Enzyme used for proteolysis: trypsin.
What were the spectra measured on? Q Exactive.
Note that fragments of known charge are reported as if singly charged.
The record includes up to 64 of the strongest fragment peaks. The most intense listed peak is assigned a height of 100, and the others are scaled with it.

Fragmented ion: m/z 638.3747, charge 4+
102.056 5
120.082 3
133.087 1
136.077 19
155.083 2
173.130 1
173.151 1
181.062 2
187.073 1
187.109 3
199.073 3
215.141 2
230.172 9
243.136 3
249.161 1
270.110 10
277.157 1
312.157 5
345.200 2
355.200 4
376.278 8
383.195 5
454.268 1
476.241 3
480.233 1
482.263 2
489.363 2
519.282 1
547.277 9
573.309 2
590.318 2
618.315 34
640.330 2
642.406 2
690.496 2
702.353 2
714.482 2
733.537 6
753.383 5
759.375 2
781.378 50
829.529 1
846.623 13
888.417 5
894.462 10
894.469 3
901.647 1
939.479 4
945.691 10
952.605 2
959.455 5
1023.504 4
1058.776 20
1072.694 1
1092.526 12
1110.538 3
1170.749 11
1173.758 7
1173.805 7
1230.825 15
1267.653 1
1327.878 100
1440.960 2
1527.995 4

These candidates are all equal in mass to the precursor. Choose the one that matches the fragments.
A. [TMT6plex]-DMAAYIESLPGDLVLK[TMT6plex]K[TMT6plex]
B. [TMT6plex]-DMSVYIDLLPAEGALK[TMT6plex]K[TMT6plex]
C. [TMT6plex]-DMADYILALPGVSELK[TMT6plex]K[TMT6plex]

[TMT6plex]-DMAAYIESLPGDLVLK[TMT6plex]K[TMT6plex], listed as A.

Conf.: very high
What each peak is: 376.278 = y(1)+, 733.537 = y(2)+, 846.623 = y(3)+, 945.691 = y(4)+, 1058.776 = y(5)+, 1173.805 = y(6)+, 1230.825 = y(7)+, 1327.878 = y(8)+, 1440.960 = y(9)+, 1527.995 = y(10)+, 345.200 = b(1)+, 476.241 = b(2)+, 547.277 = b(3)+, 618.315 = b(4)+, 781.378 = b(5)+, 894.462 = b(6)+, 1023.504 = b(7)+, 1110.538 = b(8)+, 1092.526 = b(8)-H2O+, 519.282 = a(3)+, 590.318 = a(4)+, 753.383 = a(5)+, 155.083 = int PG, 215.141 = int IE-CO, 243.136 = int IE, 249.161 = int YI-CO, 270.110 = int PGD, 277.157 = int YI, 355.200 = int SLPG, 383.195 = int LPGD, 482.263 = int PGDLV, 102.056 = imm. E, 136.077 = imm. Y, 230.172 = cleaved tag